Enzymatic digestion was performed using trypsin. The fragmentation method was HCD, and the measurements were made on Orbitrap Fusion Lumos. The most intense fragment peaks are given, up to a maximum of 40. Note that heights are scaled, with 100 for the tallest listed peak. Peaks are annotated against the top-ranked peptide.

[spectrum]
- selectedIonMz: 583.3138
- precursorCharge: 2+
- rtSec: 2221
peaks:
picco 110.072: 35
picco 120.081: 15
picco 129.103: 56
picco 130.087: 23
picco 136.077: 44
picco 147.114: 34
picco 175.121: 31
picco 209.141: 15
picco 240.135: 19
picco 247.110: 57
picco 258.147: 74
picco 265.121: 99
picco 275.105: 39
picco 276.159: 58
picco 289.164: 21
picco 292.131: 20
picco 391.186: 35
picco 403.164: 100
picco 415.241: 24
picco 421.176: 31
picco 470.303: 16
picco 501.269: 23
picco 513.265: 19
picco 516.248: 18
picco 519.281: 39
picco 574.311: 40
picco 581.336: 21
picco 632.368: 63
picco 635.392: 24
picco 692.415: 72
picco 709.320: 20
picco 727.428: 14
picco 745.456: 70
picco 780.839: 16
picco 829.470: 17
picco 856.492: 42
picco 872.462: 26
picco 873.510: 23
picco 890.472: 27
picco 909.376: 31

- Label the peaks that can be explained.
  - y1+ +K, 147.114
- y2+ +E, 276.159
- y3+ +D, 391.186
- y4+ +K, 519.281
- y5+ +L, 632.368
- y6+ +L, 745.456
- y7+ +Q, 873.510
- b3+ +EYQ, 421.176
- b7+, 890.472
- y1-H2O+, 129.103
- y1-NH3+, 130.087
- y2-H2O+, 258.147
- y4-H2O+, 501.269
- y7-NH3+, 856.492
- b2-H2O+, 275.105
- b3-H2O+, 403.164
- b4-H2O+, 516.248
- b7-H2O+, 872.462
- a2+, 265.121
- parent-H2O++, 574.311
- internal YQ, 292.131
- internal LLKD, 470.303
- imm(Y), 136.077

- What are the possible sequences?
  EYQLLKDEK (0.99)

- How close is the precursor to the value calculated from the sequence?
  We calculate m/z 583.3086, so the error is +8.9 ppm.

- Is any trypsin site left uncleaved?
  1 skipped, after K6.